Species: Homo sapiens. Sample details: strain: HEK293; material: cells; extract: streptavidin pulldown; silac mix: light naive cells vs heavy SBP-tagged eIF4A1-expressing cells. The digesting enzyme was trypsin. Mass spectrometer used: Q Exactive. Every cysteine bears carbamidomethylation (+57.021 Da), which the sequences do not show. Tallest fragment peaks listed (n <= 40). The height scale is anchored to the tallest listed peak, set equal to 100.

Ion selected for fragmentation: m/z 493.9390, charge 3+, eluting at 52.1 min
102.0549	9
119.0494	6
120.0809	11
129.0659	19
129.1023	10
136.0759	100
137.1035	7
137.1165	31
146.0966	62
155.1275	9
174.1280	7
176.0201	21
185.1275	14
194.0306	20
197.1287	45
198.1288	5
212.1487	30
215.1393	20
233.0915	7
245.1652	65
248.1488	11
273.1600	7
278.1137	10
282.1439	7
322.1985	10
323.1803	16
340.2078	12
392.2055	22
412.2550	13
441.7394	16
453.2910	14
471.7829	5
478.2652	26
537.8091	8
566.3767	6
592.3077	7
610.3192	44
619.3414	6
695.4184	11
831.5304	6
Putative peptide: EIYNEK[+8.0142]ELLQGK[+8.0142] [99%]
PTMs: a heavy SILAC label on K6 and a heavy SILAC label on K12; Chemical formula: C53[13C]12H106N12[15N]4O22; Mass error: +0.0 ppm; Bonds covered: 9 of 11; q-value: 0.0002; Protein: Eukaryotic translation initiation factor 3 subunit E (EIF3E, P60228); Residues: 30-41; Taxon: Homo sapiens; Precursor neutral mass: 1478.795 Da; Order not fixed by the main ion series: E1-I2, N4-E5
Ions assigned: 102.0549: a1; 136.0759: imm Y; 137.1165: y1-18; 155.1275: y1; 212.1487: y2; 215.1393: a2; 322.1985: y3-18; 323.1803: y3-17; 340.2078: y3; 412.2550: int LLQG; 453.2910: y4; 471.7829: y8-18^2; 537.8091: y9^2; 566.3767: y5; 619.3414: y10^2; 695.4184: y6; 831.5304: y7